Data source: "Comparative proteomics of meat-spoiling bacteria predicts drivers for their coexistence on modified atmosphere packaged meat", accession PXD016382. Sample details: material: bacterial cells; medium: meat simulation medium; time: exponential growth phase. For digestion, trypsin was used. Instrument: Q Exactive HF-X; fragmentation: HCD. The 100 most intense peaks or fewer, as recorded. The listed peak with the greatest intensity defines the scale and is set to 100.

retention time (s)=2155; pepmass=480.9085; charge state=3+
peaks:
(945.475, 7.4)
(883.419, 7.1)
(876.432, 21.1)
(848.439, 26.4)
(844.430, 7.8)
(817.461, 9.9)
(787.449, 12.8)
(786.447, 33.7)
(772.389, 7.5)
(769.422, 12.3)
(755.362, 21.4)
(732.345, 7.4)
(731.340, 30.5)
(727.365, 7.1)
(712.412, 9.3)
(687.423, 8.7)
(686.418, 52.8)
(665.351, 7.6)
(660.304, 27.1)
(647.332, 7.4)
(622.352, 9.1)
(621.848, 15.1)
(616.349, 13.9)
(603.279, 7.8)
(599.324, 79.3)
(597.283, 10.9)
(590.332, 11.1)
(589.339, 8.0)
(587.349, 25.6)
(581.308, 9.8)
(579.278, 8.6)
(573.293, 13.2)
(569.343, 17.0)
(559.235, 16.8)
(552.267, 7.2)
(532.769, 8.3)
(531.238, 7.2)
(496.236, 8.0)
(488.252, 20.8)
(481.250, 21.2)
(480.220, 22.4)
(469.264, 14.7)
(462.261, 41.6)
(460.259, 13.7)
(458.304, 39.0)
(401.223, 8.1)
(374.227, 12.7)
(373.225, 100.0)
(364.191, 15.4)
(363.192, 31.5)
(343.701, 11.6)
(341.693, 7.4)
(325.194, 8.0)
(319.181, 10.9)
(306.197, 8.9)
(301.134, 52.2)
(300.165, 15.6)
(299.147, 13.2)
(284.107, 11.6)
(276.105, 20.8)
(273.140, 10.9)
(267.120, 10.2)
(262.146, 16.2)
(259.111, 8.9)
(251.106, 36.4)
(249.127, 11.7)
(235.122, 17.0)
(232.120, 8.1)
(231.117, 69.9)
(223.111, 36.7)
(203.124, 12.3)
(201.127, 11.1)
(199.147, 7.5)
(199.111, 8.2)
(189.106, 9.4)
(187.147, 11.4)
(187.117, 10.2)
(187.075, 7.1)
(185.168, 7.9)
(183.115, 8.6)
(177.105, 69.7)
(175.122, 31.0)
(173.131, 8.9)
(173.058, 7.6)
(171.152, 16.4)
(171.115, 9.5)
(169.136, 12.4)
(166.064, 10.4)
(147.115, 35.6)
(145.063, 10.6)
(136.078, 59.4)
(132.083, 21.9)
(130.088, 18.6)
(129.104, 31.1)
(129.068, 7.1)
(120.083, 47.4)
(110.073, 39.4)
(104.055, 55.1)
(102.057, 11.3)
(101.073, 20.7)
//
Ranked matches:
- FGPH[+57.0215]TLAGDDPTR (0.45)
- [+57.0215]-FGPHTLAGDDPTR (0.20)
The doubt is over which residue is modified.
Neutral mass: 1439.704 Da
Ions assigned (top candidate):
110.07 imm H
120.08 imm F
175.12 y1
177.11 a2
187.12 y3²⁺
299.15 b5²⁺
373.23 y3
374.23 y3 M+1
488.25 y4
496.24 b4
579.28 b5-H2O
597.28 b5
603.28 y5
660.30 y6
731.34 y7
732.35 y7 M+1
844.43 y8
945.48 y9